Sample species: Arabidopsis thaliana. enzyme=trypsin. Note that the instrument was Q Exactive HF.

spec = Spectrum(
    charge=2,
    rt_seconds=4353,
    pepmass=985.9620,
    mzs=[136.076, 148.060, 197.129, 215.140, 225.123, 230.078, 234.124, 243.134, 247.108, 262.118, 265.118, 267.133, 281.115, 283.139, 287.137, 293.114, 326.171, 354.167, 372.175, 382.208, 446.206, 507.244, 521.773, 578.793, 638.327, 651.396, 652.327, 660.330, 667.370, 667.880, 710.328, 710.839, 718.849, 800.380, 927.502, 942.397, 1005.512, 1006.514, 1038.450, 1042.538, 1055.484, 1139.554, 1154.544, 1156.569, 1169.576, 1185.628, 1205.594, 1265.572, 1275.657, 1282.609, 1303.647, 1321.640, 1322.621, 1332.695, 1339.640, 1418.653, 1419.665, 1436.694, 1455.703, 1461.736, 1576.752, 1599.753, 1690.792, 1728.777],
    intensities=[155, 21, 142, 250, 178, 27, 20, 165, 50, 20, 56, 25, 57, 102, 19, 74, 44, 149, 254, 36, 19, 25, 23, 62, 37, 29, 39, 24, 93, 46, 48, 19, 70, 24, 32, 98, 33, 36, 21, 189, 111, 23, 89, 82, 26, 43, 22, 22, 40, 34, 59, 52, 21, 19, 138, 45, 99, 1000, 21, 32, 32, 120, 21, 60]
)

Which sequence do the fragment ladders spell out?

The precursor's neutral mass is 1969.909 Da, given m/z 985.9620 and charge 2+.

y series, C-terminal end first, starting from the mass of water plus a proton (19.018):
y2 281.115: +262.097 = a gap that could be D + F, or M + M
y? 942.397: +661.282 = an unassigned stretch
y? 1055.484: +113.087 = L/I
y? 1154.544: +99.060 = V
y? 1282.609: +128.065 = Q
y? 1339.640: +57.031 = G
y? 1436.694: +97.054 = P
y? 1599.753: +163.059 = Y
y? 1728.777: +129.024 = E
From the final y ion to the full peptide (MH+): 242.14 = a gap that could be E + L/I, or K + N

b series (read from the N-terminus; start 1.007, a proton):
b2 243.134: +242.127 = a gap that could be E + L/I, or K + N
b3 372.175: +129.041 = E
b? 1185.628: +813.453 = an unassigned stretch
b? 1332.695: +147.067 = F
b? 1461.736: +129.041 = E
b? 1576.752: +115.016 = D
b? 1690.792: +114.040 = N
How far from the last b ion to MH+ minus water? 262.11 = a gap that could be D + F, or V + Y

Joining the ladders at b 1185.628 and y 942.397: 156.10 = R

What the steps support is {242.127}EYPGQVLRFEDN{262.097}; they leave the rest open. I and L are not distinguished.

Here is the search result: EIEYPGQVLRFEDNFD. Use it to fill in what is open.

- EI: calculated 242.127, observed 242.127
- FD: calculated 262.095, observed 262.097
Whole peptide: calculated 1969.906 Da, measured 1969.909.

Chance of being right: 99%
Peak assignments:
136.076: imm Y
215.140: a2
225.123: b2-H2O
230.078: internal-DN
234.124: internal-NF-CO
243.134: b2
262.118: internal-NF
265.118: internal-EY-CO
281.115: y2
283.139: internal-PGQ
293.114: internal-EY
354.167: b3-H2O
372.175: b3
382.208: internal-PGQV
446.206: internal-YPGQ
651.396: internal-PGQVLR
710.328: y12-NH3++
718.849: y12++
800.380: y13++
942.397: y7
1038.450: y8-NH3
1055.484: y8
1154.544: y9
1185.628: b10
1265.572: y10-NH3
1282.609: y10
1321.640: y11-H2O
1322.621: y11-NH3
1332.695: b11
1339.640: y11
1418.653: y12-H2O
1419.665: y12-NH3
1436.694: y12
1461.736: b12
1576.752: b13
1599.753: y13
1690.792: b14
1728.777: y14